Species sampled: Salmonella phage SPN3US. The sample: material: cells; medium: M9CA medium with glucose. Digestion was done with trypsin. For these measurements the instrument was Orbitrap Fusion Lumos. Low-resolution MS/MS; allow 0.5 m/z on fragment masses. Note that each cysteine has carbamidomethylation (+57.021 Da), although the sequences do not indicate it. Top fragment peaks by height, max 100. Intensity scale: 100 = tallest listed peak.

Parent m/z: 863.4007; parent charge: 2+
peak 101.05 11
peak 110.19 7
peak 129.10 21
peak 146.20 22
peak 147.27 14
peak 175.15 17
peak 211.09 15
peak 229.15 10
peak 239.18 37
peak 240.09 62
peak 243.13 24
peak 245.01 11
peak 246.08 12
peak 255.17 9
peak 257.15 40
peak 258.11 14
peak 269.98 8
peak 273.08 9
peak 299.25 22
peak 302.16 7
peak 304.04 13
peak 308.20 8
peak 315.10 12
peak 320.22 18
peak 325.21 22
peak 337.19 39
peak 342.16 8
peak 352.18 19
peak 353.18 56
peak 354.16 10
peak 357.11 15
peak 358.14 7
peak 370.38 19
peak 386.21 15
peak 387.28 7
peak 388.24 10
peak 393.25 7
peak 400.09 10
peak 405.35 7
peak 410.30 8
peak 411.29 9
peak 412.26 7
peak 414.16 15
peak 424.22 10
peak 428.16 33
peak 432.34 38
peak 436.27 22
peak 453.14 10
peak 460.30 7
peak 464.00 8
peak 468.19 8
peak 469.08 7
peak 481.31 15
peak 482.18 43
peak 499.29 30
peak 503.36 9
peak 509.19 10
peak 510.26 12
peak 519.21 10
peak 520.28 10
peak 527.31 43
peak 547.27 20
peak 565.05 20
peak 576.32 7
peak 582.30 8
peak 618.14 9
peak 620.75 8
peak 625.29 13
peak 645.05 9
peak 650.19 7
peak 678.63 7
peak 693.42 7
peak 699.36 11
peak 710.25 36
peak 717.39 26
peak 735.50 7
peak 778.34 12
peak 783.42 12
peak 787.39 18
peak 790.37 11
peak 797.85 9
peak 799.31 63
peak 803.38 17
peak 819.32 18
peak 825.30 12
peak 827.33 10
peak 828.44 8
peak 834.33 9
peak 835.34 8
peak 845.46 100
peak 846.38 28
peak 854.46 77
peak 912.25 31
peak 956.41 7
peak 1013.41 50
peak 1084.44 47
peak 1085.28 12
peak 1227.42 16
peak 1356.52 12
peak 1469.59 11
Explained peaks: 432.34 -> y3+, 547.27 -> y4+, 710.25 -> y5+, 825.30 -> y6+, 912.25 -> y7+, 1013.41 -> y8+, 1084.44 -> y9+, 1227.42 -> y10+, 1356.52 -> y11+, 678.63 -> y11++, 1469.59 -> y12+, 735.50 -> y12++, 799.31 -> y13++, 257.15 -> b2+, 370.38 -> b3+, 499.29 -> b4+, 129.10 -> y1-H2O+, 414.16 -> y3-H2O+, 693.42 -> y5-NH3+, 239.18 -> b2-H2O+, 240.09 -> b2-NH3+, 352.18 -> b3-H2O+, 353.18 -> b3-NH3+, 481.31 -> b4-H2O+, 482.18 -> b4-NH3+, 625.29 -> b5-NH3+, 101.05 -> a1+, 229.15 -> a2+, 342.16 -> a3+, 790.37 -> b13++ or y13-H2O++, 854.46 -> prec-H2O++, 354.16 -> b3-NH3+ iso1, 1085.28 -> y9+ iso1
Best candidate: QQIEE[Methyl]ATSDYDREK
Probability: 0.90
Alternative assignments: none
Cleavages seen: 11 of 13
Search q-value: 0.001
Measured neutral mass: 1724.787 Da